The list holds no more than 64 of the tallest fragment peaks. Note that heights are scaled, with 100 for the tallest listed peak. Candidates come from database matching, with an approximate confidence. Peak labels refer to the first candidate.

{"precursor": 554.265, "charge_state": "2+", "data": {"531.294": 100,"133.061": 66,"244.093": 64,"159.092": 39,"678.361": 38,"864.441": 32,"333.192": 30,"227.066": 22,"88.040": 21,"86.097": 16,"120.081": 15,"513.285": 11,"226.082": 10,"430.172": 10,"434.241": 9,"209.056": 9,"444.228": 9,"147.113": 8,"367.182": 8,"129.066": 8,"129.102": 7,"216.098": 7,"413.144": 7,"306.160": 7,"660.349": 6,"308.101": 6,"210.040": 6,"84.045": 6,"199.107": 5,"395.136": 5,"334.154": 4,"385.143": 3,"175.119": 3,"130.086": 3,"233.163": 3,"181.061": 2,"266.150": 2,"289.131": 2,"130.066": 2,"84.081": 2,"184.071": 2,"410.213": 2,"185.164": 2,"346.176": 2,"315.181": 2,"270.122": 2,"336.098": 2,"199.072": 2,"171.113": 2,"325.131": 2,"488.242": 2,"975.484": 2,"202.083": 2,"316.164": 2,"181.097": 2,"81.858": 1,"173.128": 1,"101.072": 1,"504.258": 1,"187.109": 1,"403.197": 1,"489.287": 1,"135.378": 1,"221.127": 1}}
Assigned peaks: {"147.113": "y1+", "333.192": "y2+", "434.241": "y3+", "531.294": "y4+", "266.150": "y4++", "678.361": "y5+", "864.441": "y6+", "244.093": "b2+", "430.172": "b3+", "129.102": "y1-H2O+", "130.086": "y1-NH3+", "315.181": "y2-H2O+", "316.164": "y2-NH3+", "513.285": "y4-H2O+", "660.349": "y5-H2O+", "488.242": "y7-NH3++", "226.082": "b2-H2O+", "227.066": "b2-NH3+", "413.144": "b3-NH3+", "88.040": "a1+", "216.098": "a2+", "171.113": "PT-CO internal", "181.097": "PT-H2O internal", "199.107": "PT internal", "306.160": "WF-CO internal", "334.154": "WF internal", "346.176": "FPT internal", "84.045": "Imm-Q-NH3", "84.081": "Imm-K-NH3", "101.072": "Imm-Q", "120.081": "Imm-F", "159.092": "Imm-W"}
Possible identities:
  DQWFPTWK (prob. 99%)
Mods: none
Monoisotopic mass: 1106.5185 Da
Cleavages seen: 6 of 7
Source protein: GH16 domain-containing protein (SMACR_09536, A0A8S8ZFP8)
Protein positions: 440-447
Taxon: Sordaria macrospora

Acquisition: Sampled organism(s): Sordaria macrospora. The study asks which proteins interact with the putative nucleoporin POM33 in Sordaria macrospora, and whether it anchors the STRIPAK complex. TagRFP-T pulldowns from a POM33-TagRFP-T complemented deletion strain were compared with a free TagRFP-T control strain, with three biological replicates in two independent experiments, followed by label-free quantification. Recorded for this sample: material: mycelium; medium: biomalt maize medium (BMM), liquid; time: 3 days growth; extract: anti-TagRFP-T pulldown, in-gel tryptic digest. Proteolysis was carried out with trypsin. Mass spectrometer: Q Exactive HF. Processing: isotope clusters collapsed and converted to charge 1; other peaks left as measured.